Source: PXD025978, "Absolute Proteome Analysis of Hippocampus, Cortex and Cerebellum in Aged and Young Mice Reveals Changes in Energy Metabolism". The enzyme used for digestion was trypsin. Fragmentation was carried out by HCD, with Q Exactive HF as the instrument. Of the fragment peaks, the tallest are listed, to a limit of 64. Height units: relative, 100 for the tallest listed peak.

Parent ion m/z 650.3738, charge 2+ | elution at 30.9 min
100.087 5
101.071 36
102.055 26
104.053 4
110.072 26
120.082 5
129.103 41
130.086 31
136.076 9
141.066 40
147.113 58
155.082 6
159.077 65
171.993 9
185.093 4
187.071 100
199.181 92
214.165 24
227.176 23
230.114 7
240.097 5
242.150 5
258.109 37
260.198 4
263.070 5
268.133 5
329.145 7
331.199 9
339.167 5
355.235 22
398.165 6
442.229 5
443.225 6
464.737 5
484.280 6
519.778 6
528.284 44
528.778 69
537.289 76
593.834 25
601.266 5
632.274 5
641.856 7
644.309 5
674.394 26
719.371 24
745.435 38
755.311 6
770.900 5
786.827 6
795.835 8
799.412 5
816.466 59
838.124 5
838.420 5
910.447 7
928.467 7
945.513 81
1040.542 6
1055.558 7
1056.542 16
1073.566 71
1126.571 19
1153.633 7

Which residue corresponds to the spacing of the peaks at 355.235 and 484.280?
Observed 129.045, residue mass 129.043, matched to glutamate (E).

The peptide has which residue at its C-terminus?
K = lysine.

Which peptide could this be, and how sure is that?
  LIQEAAGRSNLK, near certain

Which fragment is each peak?
101.07 is imm(Q), 102.06 is imm(E), 129.10 is y1-H2O, 130.09 is y1-NH3, 147.11 is y1, 199.18 is a2, 227.18 is b2, 230.11 is QE-CO internal, 240.10 is QE-H2O internal, 242.15 is IQ internal, 258.11 is QE internal, 260.20 is y2, 329.15 is QEA internal, 355.24 is b3, 442.23 is IQEA internal, 464.74 is y9-NH3++, 484.28 is b4, 528.28 is y10-H2O++, 528.78 is y10-NH3++, 537.29 is y10++, 593.83 is y11++, 641.86 is precursor-NH3++, 674.39 is y6, 745.44 is y7, 816.47 is y8, 945.51 is y9, 1040.54 is b10, 1055.56 is y10-H2O, 1056.54 is y10-NH3, 1073.57 is y10, 1153.63 is b11